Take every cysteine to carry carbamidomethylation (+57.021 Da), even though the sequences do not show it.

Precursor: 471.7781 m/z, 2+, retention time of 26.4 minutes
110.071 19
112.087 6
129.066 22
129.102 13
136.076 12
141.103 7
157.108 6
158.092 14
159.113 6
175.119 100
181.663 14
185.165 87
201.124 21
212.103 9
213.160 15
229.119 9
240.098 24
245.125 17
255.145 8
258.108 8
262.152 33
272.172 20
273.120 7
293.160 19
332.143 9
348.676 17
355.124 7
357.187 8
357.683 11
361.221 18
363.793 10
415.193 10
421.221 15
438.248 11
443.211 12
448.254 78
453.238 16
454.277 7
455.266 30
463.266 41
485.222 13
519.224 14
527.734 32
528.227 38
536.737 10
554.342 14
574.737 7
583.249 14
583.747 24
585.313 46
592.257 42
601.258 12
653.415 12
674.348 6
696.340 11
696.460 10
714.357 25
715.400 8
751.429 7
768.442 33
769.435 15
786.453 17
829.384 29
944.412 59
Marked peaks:
y1 175.12
y7 715.40
y8 786.45
b5 455.27
b6 554.34
b7 653.42
b8 768.44
y1-H2O 157.11
y1-NH3 158.09
y2-NH3 273.12
y8-NH3 769.44
b5-NH3 438.25
precursor-NH3^2 463.27
Imm-R-NH3 112.09
Top hit: RAGAVVVDR
Match probability: 99%
Monoisotopic mass: 941.5407 Da
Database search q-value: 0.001
Taxon: Mycobacterium tuberculosis
Residues whose order the peaks leave open: G3-V5
Looks chimeric with: IVEQDDEHSVSR, 3+, precursor 471.89. Ions: b2 213.16, y2 262.15, y3 361.22, y4 448.25, y5 585.31, y6 714.36, y7 829.38, y8 944.41

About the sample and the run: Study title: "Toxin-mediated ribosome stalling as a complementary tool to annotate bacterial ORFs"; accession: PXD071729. The sample was taken from Mycobacterium tuberculosis H37Rv. Enzyme: trypsin. Spectra were acquired on Orbitrap Eclipse.